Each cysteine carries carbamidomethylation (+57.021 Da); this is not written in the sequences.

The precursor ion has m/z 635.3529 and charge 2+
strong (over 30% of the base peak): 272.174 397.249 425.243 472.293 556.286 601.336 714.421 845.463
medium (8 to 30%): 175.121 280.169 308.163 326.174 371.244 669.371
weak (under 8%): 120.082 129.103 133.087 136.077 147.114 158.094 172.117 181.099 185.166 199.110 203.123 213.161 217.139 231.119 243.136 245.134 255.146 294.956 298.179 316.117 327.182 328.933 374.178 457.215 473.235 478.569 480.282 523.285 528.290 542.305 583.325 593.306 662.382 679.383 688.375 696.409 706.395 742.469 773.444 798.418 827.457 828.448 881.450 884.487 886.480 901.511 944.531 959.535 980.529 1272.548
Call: [Gln->pyro-Glu]-QTLVMLETVPR, probability 0.99
Modifications: cyclisation to pyroglutamate on the N-terminus | Chemical formula: C56H96N14O17S | Error: +9.0 ppm | Explained intensity: 90% | Cleavages seen: 8 of 10 | Observed mass: 1268.691 Da
Marked peaks:
mz,ion
175.121,y1
272.174,y2
371.244,y3
472.293,y4
601.336,y5
714.421,y6
845.463,y7
944.531,y8
326.174,b3
425.243,b4
556.286,b5
669.371,b6
798.418,b7
158.094,y1-NH3
255.146,y2-NH3
583.325,y5-H2O
696.409,y6-H2O
827.457,y7-H2O
308.163,b3-H2O
881.450,b8-H2O
980.529,b9-H2O
298.179,a3
397.249,a4
528.290,a5
185.166,int. LV-CO
203.123,int. VM-CO
213.161,int. LV
217.139,int. ML-CO
231.119,int. VM
243.136,int. LE
245.134,int. ML
374.178,int. MLE

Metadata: The sample under study is from Homo sapiens. The data were collected using HCD fragmentation.